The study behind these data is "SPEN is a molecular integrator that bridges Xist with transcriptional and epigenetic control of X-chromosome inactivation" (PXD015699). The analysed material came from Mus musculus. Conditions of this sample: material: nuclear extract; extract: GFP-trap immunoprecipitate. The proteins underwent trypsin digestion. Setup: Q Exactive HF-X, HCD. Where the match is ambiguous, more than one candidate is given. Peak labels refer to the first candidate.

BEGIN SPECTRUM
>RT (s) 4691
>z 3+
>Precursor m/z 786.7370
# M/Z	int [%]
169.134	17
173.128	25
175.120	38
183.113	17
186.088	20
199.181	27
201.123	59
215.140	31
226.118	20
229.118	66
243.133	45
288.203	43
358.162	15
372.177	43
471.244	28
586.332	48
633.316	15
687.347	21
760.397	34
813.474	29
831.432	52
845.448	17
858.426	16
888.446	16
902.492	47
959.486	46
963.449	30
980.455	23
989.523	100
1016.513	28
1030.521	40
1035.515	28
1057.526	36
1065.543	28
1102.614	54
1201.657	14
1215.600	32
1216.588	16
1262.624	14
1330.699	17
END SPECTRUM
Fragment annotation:
760.397 → y6
831.432 → y7 +A
959.486 → y8 +Q
1030.521 → y9 +A
1065.543 → y19++
229.118 → b2 +VE
1215.600 → b11
471.244 → y8-H2O++
201.123 → a2
Sequence: VEVDMEKIAAEIAQAEEQARK, probability 90%
Modified residues: none | Explained intensity: 30% | Cleavages seen: 6 of 20 | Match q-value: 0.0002 | Observed mass: 2357.189 Da | Residues whose order the peaks leave open: V1-E2, V3-E11, E16-K21